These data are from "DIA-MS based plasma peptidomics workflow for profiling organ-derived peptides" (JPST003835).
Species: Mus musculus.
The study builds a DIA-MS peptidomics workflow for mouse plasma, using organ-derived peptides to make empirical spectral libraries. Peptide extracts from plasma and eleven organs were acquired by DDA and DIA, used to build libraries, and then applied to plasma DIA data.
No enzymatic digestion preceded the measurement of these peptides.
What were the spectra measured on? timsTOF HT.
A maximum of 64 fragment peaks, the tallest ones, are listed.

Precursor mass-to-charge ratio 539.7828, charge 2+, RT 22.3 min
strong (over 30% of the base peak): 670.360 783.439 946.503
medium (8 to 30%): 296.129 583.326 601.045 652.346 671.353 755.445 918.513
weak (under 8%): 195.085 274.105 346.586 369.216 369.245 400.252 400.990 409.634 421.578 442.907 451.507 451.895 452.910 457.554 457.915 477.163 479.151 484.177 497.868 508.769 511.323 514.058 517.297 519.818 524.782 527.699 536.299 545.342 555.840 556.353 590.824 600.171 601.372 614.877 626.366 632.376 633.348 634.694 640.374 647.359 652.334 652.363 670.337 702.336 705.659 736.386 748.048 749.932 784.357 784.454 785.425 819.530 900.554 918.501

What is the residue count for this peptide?
The peptide has 9 residues.

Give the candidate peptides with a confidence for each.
{"RESPLSLYN": "95%"}

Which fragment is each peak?
- y2, 296.129
- b5, 583.326
- b6-H2O, 652.346
- b6, 670.360
- a7, 755.445
- b7, 783.439
- a8, 918.513
- b8, 946.503

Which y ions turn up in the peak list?
y2.

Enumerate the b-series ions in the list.
b5, b6, b7 and b8.